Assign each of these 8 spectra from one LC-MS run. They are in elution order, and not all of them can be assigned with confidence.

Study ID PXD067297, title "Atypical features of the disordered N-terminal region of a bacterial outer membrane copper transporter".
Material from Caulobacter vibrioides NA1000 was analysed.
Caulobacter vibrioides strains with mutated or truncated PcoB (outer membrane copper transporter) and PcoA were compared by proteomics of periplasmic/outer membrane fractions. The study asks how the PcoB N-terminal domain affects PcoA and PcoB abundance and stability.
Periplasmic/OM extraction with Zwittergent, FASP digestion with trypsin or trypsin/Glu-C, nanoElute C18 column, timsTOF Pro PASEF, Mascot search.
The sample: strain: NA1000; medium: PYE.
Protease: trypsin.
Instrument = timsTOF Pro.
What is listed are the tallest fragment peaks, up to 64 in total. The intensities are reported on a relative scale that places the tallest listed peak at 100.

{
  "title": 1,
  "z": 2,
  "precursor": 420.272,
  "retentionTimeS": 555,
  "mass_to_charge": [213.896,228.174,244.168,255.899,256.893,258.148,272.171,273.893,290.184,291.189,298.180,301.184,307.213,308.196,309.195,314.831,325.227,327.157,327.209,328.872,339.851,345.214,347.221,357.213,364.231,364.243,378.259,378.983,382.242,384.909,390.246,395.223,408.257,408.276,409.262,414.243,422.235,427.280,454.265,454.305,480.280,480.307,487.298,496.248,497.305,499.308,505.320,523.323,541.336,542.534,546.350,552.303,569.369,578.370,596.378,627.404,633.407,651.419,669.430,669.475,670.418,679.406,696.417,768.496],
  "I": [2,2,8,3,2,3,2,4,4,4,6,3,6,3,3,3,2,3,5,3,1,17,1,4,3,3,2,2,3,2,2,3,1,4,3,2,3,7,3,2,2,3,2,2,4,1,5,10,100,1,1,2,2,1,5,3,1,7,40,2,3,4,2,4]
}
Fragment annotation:
y2 +PK	244.168
y3 +T	345.214
y5 +PV	541.336
y6 +K	669.430
y7 +V	768.496
b6	596.378
b7^2+ +P	347.221
y5-H2O	523.323
y6-H2O	651.419
b6-H2O	578.370
VKP internal	325.227
Best hit: AVKPVTPK
Probability: 99%
Competing matches: none found
Organism: Caulobacter vibrioides
Cleavage: one end was not made by the enzyme

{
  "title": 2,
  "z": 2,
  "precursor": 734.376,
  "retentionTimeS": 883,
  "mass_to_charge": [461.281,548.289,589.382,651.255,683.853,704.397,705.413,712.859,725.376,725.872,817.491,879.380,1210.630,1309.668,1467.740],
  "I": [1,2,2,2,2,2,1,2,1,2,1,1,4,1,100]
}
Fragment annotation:
y3 +K(cam)TR	461.281
y4 +K	589.382
y5 +D	704.397
y6 +L	817.491
y8^2+ +YD	548.289
y9 +D	1210.630
y10 +V	1309.668
y11^2+ +G	683.853
b6	651.255
b8 +LD	879.380
precursor-H2O^2+	725.376
precursor-NH3^2+	725.872
precursor	1467.740
Best hit: TGVDYDLDKK(cam)TR
Probability: 65%
Competing matches: none found

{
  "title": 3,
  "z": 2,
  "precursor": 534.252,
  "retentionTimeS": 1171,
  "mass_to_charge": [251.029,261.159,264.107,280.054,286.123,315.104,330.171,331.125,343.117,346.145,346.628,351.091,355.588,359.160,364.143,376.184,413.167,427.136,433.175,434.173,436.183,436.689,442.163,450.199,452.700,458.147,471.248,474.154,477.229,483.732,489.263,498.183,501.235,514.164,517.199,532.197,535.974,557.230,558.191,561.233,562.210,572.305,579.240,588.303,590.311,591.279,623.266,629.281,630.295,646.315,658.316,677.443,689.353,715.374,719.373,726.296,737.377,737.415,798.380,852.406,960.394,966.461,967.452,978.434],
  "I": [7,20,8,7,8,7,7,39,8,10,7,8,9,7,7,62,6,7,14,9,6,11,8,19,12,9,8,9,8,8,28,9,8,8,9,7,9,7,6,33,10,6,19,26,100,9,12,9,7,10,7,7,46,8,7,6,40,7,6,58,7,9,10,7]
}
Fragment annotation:
y2 +NK	261.159
y3 +N(deam)	376.184
y4 +I	489.263
y5 +T	590.311
y6 +F	737.377
y7 +D	852.406
y8 +N	966.461
y8^2+	483.732
b3 +TND	331.125
b5 +FT	579.240
y3-NH3	359.160
y5-H2O	572.305
y6-H2O	719.373
b5-H2O	561.233
b5-NH3	562.210
Best hit: TNDFTIN(deam)NK
Probability: 80%
Competing matches: TNDFTINN(deam)K, 20%
Organism: Caulobacter vibrioides

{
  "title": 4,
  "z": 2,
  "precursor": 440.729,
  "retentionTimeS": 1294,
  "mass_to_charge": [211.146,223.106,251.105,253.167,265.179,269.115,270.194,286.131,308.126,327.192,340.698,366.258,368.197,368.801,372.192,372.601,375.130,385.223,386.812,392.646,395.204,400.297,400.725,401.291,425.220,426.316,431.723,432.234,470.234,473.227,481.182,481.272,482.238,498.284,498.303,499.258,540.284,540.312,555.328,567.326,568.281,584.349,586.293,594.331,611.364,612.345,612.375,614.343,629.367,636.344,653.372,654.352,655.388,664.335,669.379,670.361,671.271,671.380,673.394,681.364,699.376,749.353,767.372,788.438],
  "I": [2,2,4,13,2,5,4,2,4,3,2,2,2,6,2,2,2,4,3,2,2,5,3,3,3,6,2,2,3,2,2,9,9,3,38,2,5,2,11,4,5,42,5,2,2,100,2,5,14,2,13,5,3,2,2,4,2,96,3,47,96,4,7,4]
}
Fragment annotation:
y2 +SY	269.115
y7	767.372
b2 +IR	270.194
b4 +LD	498.303
b5 +G	555.328
b6 +G	612.345
b7 +S	699.376
y2-H2O	251.105
y3-H2O	308.126
y7-H2O	749.353
b2-NH3	253.167
b4-NH3	481.272
b6-H2O	594.331
b7-H2O	681.364
precursor-H2O^2+	431.723
RLD internal	385.223
Best hit: IRLDGGSY
Probability: 50%
Competing matches: IRIDGGSY, 50%

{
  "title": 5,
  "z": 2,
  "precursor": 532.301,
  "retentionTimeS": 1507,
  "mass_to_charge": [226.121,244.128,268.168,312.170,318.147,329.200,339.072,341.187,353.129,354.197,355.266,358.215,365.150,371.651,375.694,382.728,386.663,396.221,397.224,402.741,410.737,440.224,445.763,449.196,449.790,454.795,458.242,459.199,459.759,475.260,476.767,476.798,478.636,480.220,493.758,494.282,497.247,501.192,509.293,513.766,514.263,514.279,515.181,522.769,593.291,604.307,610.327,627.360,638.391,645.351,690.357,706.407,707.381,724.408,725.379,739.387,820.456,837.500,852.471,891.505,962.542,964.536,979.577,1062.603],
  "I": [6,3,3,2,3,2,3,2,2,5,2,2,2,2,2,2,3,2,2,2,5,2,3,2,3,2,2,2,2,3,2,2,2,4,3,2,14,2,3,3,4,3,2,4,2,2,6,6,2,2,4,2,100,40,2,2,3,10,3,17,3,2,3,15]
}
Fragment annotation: -
Best hit: unknown

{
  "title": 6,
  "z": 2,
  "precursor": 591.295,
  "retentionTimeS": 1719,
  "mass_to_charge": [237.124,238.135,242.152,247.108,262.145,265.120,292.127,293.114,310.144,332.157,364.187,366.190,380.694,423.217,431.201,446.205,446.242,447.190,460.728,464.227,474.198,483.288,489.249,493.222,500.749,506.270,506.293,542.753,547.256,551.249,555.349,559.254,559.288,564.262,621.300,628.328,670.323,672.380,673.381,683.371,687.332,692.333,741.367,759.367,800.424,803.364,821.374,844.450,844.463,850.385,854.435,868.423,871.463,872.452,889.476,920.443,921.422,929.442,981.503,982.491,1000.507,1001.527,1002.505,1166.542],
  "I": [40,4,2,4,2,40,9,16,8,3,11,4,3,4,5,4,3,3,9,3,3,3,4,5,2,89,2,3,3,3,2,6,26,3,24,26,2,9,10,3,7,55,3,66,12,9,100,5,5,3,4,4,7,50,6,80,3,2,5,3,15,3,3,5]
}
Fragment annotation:
y7	868.423
y8 +L	981.503
b6	628.328
b7 +M	759.367
b8 +L	872.452
b9 +Q	1000.507
y2-H2O	292.127
y2-NH3	293.114
b8-H2O	854.435
b9-H2O	982.491
KGEM internal	446.205
Best hit: AELKGEMLQY
Probability: 99%
Competing matches: none found
Organism: Caulobacter vibrioides
Cleavage: one end was not made by the enzyme

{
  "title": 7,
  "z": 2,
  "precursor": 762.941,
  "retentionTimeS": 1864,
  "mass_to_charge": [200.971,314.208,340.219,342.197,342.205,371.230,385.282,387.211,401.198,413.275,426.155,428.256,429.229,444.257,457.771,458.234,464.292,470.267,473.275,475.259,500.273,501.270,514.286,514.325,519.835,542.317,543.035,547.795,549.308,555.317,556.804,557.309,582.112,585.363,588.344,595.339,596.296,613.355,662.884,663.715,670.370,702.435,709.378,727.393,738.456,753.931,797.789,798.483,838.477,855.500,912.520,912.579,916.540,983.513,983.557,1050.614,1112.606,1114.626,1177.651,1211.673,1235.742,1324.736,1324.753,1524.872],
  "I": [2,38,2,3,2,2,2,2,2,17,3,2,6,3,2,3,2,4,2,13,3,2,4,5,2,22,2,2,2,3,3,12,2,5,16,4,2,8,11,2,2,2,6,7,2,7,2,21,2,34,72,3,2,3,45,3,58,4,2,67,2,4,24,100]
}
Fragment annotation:
y3 +K(cam)DR	475.259
y4 +I	588.344
y6 +PI	798.483
y7 +G	855.500
y7^2+	428.256
y8 +G	912.520
y9 +A	983.557
y10 +E	1112.606
y10^2+	556.804
y11 +V	1211.673
y12 +I	1324.753
y12^2+	662.884
b3 +SLI	314.208
b4 +V	413.275
b5 +E	542.317
b6 +A	613.355
b7 +G	670.370
b8 +G	727.393
b11 +PII	1050.614
b12 +K(cam)	1235.742
y3-NH3	458.234
y7-NH3	838.477
y10-H2O^2+	547.795
b6-H2O	595.339
b8-H2O	709.378
a4	385.282
a5	514.325
a6	585.363
precursor-H2O^2+	753.931
precursor	1524.872
Best hit: SLIVEAGGPIIK(cam)DR
Probability: 75%
Competing matches: none found

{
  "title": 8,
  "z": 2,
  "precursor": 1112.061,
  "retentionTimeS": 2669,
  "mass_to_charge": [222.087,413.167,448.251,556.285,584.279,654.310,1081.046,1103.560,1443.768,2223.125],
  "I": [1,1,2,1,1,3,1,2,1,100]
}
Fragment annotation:
y4	448.251
b7	654.310
precursor-NH3^2+	1103.560
precursor	2223.125
Best hit: APEADVAGATGAN(-nh3)GVAELVVTATR
Probability: 30%
Competing matches: none found